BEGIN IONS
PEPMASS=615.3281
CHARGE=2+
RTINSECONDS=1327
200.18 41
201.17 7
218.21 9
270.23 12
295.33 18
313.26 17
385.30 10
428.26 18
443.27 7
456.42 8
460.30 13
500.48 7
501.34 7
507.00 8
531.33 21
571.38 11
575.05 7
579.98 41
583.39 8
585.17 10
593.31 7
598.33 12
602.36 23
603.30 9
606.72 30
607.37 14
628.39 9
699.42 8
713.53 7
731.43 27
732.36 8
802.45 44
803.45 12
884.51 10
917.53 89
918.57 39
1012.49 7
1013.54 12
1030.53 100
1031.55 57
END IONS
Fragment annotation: 218.21 [y(2)], 460.30 [y(4)], 531.33 [y(5)], 602.36 [y(6)], 731.43 [y(7)], 802.45 [y(8)], 917.53 [y(9)], 1030.53 [y(10)], 579.98 [y(11)++], 200.18 [b(2)], 313.26 [b(3)], 428.26 [b(4)], 628.39 [b(6)], 699.42 [b(7)], 884.51 [b(9)], 443.27 [y(4)-NH3], 713.53 [y(7)-H2O], 1013.54 [y(10)-NH3], 295.33 [b(3)-H2O], 507.00 [b(10)++ or y(10)-H2O++], 606.72 [precursor-H2O++], 603.30 [y(6) iso1], 732.36 [y(7) iso1], 803.45 [y(8) iso1], 918.57 [y(9) iso1], 1031.55 [y(10) iso1]
Peptide call: AKLDAEAANQAK (confidence 0.99)
Modified residues: none
Theoretical neutral mass: 1228.6412 Da
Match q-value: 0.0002

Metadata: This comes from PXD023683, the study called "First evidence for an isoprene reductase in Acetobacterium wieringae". Enzymatic digestion was performed using trypsin. Instrument: Orbitrap Fusion Lumos; fragmentation: HCD. Expect fragment mass errors of up to 0.5 m/z.